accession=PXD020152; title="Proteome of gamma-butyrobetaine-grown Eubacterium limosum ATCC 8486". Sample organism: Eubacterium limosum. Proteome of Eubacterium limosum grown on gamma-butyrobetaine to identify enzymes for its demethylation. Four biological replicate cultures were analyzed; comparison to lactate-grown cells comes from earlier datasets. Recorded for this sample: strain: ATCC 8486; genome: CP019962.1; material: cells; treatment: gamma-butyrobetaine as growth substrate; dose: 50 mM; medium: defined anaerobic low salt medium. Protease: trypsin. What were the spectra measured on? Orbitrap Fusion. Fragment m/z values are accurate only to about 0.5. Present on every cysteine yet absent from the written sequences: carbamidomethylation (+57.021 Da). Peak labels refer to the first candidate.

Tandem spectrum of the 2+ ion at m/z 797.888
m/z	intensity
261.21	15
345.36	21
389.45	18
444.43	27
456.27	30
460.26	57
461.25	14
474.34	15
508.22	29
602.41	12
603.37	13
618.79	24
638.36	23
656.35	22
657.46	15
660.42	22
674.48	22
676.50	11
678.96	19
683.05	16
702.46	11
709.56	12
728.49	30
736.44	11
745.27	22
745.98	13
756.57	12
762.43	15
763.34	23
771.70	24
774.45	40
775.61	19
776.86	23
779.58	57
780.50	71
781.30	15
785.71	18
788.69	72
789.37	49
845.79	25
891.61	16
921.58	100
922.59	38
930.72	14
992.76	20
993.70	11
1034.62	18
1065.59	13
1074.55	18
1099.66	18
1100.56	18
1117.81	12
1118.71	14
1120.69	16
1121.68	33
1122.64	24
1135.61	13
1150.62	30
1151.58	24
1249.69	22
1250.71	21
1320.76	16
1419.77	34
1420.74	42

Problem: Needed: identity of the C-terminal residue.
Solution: K, lysine.

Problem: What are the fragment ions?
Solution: 921.58 is y8; 788.69 is precursor-H2O^2+; 460.26 is y4; 774.45 is y7; 922.59 is y8 isotope; 1121.68 is y10; 456.27 is b4-H2O; 1122.64 is y10 isotope; 660.42 is y6; 656.35 is b6-H2O; 674.48 is b6; 345.36 is b3; 775.61 is y7 isotope; 1034.62 is y9; 389.45 is y3; 683.05 is y12^2+; 261.21 is y2; 474.34 is b4; 461.25 is y4 isotope; 1135.61 is b10

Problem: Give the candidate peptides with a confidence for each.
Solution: ETNESIFNSIAQNK [0.99]

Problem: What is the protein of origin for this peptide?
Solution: peptidylprolyl isomerase (B2M23_07485, A0AAC9QTH2), residues 222 to 235.